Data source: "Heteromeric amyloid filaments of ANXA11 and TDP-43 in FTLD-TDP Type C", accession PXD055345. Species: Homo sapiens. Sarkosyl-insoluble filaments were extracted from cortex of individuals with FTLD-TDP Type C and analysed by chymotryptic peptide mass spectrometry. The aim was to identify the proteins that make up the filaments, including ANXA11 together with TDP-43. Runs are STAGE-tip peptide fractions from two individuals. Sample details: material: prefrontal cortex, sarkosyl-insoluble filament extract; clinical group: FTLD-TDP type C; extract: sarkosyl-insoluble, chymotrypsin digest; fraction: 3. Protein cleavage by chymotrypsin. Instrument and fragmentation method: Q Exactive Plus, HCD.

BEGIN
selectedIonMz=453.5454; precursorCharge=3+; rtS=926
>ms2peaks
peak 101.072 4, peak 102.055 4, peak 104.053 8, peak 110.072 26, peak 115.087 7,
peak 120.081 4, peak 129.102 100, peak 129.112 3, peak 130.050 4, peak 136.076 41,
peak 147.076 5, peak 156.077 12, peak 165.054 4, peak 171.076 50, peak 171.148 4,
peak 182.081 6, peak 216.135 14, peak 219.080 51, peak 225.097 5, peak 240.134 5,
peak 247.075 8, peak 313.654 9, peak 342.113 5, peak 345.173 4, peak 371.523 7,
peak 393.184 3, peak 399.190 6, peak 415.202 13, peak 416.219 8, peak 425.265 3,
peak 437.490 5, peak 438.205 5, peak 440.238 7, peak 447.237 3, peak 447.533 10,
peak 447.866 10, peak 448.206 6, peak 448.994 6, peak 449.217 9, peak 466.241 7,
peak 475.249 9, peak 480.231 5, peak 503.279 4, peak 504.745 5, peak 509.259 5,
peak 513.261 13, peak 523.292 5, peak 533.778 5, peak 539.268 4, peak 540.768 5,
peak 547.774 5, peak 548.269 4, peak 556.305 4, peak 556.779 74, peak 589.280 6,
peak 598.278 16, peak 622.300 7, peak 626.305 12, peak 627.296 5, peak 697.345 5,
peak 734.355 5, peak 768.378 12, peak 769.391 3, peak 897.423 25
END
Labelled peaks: 182.081 y1, 342.113 y2, 626.305 y4, 313.654 y4^2+, 697.345 y5, 768.378 y6, 897.423 y7, 449.217 y7^2+, 513.261 y8^2+, 556.779 y9^2+, 371.523 y9^3+, 622.300 y10^2+, 415.202 y10^3+, 247.075 b2, 509.259 b9^2+, 589.280 b10^2+, 504.745 y8-17^2+, 547.774 y9-18^2+, 548.269 y9-17^2+, 219.080 a2, 447.533 precursor-18^3+, 447.866 precursor-17^3+, 216.135 SK internal, 102.055 imm E, 104.053 imm M, 129.112 imm R, 136.076 imm Y
First choice: DMSKEAARKC[Carbamidomethyl]Y
Est. probability: 99%
Modifications: carbamidomethylation on C10 | Formula: C55H91N17O19S2 | Calculated mass: 1357.6119 Da | Error: +1.8 ppm | Bond coverage: 9 of 10 | Species: Homo sapiens | Observed mass: 1357.614 Da